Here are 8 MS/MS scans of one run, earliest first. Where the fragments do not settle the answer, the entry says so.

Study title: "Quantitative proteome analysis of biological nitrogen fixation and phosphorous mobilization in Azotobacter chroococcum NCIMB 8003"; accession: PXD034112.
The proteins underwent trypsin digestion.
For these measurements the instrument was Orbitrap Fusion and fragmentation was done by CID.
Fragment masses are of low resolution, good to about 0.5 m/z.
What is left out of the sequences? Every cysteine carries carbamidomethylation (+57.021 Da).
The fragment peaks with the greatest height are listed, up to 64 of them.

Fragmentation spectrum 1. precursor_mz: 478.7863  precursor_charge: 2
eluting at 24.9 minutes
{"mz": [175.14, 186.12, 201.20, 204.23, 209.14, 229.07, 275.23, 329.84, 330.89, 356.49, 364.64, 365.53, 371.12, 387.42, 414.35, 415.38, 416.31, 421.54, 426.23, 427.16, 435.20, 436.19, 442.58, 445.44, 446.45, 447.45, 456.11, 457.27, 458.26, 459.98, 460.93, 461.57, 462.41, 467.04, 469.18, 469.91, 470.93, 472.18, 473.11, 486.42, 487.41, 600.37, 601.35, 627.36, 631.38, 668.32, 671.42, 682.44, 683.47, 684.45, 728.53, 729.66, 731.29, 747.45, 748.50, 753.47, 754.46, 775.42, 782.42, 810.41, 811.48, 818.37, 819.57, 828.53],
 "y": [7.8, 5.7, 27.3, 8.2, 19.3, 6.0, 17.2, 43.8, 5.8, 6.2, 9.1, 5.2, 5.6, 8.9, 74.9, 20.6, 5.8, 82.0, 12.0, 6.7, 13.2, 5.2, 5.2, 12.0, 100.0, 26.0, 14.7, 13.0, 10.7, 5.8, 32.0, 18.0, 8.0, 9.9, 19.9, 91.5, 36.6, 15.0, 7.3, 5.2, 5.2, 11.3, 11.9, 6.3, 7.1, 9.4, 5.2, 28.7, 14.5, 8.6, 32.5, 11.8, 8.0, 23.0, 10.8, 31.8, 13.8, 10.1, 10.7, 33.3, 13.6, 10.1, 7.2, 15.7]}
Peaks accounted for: 186.12: y2-H2O; 201.20: a2; 204.23: y2; 229.07: b2; 275.23: y3; 421.54: y8++; 469.91: prec-H2O++; 486.42: b4; 627.36: y6; 682.44: b6; 683.47: b6 isotope; 728.53: y7; 729.66: y7 isotope; 753.47: b7; 754.46: b7 isotope; 810.41: b8; 811.48: b8 isotope
Ranked matches:
1) DLTRPVAGK, good
Modified residues: none
Precursor mass error: +13.5 ppm
Measured neutral mass: 955.558 Da

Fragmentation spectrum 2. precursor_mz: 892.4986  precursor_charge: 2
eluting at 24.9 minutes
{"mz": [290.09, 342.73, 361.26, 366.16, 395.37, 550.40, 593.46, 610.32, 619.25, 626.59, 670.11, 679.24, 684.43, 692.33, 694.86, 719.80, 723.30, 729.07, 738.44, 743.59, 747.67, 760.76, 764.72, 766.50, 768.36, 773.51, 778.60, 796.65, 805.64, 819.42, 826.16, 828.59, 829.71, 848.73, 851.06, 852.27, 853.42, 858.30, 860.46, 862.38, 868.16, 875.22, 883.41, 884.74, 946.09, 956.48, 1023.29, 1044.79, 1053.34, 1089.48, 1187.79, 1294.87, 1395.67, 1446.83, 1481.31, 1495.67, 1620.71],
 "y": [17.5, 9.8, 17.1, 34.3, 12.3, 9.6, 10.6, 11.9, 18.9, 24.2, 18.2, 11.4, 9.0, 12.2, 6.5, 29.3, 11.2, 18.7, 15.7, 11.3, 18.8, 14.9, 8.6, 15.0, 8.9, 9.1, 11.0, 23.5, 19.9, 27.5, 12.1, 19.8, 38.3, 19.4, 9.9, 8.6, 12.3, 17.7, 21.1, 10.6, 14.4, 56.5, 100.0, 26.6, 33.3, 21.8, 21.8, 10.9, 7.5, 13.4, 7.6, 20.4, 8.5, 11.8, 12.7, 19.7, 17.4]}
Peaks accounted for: nothing assigned
Ranked matches: unknown
Measured neutral mass: 1782.983 Da

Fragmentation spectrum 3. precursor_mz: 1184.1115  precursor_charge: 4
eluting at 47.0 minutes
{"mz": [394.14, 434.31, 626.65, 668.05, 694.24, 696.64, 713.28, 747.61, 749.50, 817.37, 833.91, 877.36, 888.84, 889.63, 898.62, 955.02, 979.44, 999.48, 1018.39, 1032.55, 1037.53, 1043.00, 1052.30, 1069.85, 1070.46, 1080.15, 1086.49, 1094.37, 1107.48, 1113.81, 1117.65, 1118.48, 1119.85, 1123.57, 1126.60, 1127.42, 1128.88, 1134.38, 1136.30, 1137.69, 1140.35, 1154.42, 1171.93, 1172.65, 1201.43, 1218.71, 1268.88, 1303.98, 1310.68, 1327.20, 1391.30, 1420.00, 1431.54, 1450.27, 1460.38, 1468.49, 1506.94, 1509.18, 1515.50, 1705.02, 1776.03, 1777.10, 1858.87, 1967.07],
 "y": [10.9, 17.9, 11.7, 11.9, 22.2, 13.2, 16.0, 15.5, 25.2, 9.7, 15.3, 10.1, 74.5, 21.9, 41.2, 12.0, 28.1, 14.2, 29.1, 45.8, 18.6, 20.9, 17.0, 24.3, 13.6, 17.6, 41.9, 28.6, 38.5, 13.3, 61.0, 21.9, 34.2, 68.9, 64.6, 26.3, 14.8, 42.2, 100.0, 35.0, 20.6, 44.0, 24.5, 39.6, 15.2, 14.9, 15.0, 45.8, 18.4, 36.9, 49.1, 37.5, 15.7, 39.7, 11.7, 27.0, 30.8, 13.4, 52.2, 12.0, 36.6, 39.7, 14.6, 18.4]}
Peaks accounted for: nothing assigned
Ranked matches: no confident match
Measured neutral mass: 4732.417 Da

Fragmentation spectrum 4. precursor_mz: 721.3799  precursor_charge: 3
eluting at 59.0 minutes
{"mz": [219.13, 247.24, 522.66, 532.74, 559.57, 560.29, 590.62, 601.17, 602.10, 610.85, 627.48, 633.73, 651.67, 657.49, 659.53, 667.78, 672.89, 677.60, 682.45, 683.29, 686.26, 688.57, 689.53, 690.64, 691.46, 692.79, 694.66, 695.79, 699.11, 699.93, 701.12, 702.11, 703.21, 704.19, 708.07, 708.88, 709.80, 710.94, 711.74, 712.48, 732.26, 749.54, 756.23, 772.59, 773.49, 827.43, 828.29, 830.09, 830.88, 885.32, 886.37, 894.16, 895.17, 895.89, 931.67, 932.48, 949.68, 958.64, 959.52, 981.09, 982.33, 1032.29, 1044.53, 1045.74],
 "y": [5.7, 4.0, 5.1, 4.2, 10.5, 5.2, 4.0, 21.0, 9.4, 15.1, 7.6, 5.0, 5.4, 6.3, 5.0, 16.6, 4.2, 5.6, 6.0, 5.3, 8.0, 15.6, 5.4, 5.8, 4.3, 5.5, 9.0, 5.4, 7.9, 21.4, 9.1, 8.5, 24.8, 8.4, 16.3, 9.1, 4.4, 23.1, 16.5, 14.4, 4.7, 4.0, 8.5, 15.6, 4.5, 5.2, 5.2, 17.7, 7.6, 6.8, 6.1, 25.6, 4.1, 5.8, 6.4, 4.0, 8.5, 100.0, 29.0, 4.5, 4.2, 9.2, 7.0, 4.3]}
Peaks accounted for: 219.13: a2; 247.24: b2; 601.17: y11++ or b5-H2O; 688.57: y18+++; 708.07: y13++; 772.59: y14++; 830.09: y15++; 894.16: y16++; 949.68: y17-H2O++; 958.64: y17++; 1032.29: y18++; 1044.53: y10
Ranked matches:
1) VFEQDETIRPDTTLEGLAK, firm
Modified residues: none
Precursor mass error: +12.7 ppm
Measured neutral mass: 2161.118 Da

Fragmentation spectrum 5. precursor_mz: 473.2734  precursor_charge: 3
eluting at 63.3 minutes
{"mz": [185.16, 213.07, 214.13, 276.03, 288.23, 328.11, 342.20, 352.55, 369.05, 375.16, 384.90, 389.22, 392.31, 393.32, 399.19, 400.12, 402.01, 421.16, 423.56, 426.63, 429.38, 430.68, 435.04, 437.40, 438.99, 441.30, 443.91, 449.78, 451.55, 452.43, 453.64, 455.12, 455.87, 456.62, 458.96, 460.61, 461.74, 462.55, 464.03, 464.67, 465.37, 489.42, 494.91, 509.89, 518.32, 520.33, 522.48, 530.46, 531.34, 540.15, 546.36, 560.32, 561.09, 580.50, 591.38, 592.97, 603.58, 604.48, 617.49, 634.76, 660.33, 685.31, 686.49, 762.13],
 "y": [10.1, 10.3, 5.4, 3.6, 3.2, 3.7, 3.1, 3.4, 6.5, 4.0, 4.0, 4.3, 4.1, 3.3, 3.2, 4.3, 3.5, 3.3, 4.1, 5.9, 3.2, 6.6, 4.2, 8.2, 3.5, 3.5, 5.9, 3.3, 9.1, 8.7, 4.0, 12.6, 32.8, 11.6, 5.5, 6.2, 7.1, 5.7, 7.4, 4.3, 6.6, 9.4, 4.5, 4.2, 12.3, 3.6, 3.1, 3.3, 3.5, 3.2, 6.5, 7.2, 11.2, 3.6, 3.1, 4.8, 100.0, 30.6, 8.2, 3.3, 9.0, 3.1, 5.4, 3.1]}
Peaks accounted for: nothing assigned
Ranked matches: unknown
Measured neutral mass: 1416.798 Da

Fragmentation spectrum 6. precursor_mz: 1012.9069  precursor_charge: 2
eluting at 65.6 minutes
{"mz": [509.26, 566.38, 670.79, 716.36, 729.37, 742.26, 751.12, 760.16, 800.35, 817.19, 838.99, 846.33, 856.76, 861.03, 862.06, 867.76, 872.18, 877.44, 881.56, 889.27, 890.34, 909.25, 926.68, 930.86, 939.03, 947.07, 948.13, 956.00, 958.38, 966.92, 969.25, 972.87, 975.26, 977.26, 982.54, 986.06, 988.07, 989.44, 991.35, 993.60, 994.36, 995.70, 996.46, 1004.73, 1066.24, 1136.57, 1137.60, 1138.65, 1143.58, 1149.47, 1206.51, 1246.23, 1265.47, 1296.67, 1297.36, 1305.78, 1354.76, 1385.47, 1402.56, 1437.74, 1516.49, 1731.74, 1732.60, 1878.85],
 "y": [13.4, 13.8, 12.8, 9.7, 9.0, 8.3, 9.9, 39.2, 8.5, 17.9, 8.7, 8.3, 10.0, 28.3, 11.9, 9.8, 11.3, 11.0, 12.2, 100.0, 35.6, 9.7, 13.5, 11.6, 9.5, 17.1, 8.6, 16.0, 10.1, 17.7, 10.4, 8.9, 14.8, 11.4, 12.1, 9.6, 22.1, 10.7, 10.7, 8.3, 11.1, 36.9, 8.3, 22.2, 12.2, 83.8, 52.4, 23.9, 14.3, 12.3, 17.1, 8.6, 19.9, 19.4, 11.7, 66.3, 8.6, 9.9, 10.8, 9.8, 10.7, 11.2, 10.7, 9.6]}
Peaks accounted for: nothing assigned
Ranked matches: unknown
Measured neutral mass: 2023.799 Da

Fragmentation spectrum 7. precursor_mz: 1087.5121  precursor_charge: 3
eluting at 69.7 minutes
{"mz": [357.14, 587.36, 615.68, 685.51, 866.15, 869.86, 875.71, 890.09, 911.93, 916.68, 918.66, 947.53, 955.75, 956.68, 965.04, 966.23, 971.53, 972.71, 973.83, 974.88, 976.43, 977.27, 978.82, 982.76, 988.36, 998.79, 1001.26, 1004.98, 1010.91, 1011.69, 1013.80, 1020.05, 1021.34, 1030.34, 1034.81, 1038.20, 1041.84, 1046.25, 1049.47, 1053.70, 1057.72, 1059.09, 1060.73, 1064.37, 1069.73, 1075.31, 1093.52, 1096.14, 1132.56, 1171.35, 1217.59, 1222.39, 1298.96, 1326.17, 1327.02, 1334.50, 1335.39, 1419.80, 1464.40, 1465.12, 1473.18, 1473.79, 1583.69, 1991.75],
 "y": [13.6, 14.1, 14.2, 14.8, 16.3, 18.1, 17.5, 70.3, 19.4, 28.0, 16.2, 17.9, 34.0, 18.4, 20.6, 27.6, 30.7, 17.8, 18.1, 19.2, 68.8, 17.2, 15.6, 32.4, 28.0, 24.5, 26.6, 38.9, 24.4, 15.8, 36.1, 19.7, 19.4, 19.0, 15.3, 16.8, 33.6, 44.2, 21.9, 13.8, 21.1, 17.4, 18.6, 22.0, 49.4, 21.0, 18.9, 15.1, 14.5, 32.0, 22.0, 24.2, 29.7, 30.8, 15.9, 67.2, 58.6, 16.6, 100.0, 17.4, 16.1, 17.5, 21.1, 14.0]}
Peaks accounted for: nothing assigned
Ranked matches: none found
Measured neutral mass: 3259.514 Da

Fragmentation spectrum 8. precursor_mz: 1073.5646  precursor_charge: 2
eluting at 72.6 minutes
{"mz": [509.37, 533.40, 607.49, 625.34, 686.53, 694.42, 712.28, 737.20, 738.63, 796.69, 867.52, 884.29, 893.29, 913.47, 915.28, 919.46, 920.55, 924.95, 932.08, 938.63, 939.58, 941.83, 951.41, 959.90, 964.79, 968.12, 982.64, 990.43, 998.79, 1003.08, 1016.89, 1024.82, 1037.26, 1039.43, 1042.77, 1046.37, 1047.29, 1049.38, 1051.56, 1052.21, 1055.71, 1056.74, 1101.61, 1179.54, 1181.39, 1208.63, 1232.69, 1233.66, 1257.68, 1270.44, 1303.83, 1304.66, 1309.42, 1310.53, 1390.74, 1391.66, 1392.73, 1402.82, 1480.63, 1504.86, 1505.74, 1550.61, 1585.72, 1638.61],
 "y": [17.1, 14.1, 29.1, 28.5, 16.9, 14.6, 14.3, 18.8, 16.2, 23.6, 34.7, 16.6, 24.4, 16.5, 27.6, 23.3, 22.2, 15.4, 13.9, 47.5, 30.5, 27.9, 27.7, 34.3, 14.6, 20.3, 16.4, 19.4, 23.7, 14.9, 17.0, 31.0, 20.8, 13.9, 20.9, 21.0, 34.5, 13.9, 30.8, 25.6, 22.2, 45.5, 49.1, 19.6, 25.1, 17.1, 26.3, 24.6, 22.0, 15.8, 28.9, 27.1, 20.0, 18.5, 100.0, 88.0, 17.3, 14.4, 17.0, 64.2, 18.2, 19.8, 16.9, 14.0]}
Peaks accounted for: 625.34: b6-H2O; 867.52: y8; 938.63: y9; 939.58: y9 isotope; 959.90: y18++; 1101.61: y10; 1208.63: b11; 1232.69: y11; 1233.66: y11 isotope; 1303.83: y12; 1304.66: y12 isotope; 1390.74: y13; 1391.66: y13 isotope
Ranked matches:
1) IDETIALSAMYAANHLEGVK, good
Modified residues: none
Precursor mass error: +17.3 ppm
Measured neutral mass: 2145.115 Da